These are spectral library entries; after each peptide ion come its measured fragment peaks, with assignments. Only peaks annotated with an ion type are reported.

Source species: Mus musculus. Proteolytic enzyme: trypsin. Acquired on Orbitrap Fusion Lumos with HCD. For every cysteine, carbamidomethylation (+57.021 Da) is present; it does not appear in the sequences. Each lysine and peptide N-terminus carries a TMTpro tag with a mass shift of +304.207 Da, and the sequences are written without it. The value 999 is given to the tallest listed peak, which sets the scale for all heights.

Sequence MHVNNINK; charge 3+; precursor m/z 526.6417
110.071 [375] = imm(H) | 214.119 [52] = VN internal | 229.094 [101] = NN internal | 287.161 [838] = b_2++ | 305.215 [317] = cleaved tag | 328.161 [47] = VNN internal | 336.695 [249] = b_3++ | 393.717 [606] = b_4++ | 408.261 [105] = a_1 | 436.256 [834] = b_1 |
442.225 [209] = b_5-NH3++ | 450.738 [561] = b_5++ | 451.321 [462] = y_1 | 507.279 [101] = b_6++ | 520.966 [50] = precursor-NH3+++ | 545.320 [182] = a_2 | 547.354 [61] = y_2-H2O | 548.337 [119] = y_2-NH3 | 565.364 [999] = y_2 | 573.315 [959] = b_2 |
644.389 [90] = a_3 | 672.384 [183] = b_3 | 678.447 [193] = y_3 | 786.425 [65] = b_4 | 792.491 [118] = y_4 | 889.512 [58] = y_5-NH3 | 900.473 [72] = b_5 | 906.534 [105] = y_5
Match probability: 0.99

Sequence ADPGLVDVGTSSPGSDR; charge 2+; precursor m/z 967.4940
158.092 [38] = y_1-NH3 | 175.119 [164] = y_1 | 348.257 [69] = a_1 | 376.252 [186] = b_1 | 491.279 [841] = b_2 | 514.230 [200] = y_5-NH3 | 531.254 [124] = y_5 | 645.354 [44] = b_4 | 758.434 [46] = b_5 | 863.385 [127] = y_9 |
962.453 [536] = y_10 | 972.532 [120] = b_7 | 1077.479 [87] = y_11 | 1176.550 [77] = y_12 | 1425.690 [107] = y_15-H2O | 1443.708 [999] = y_15
Match probability: 0.99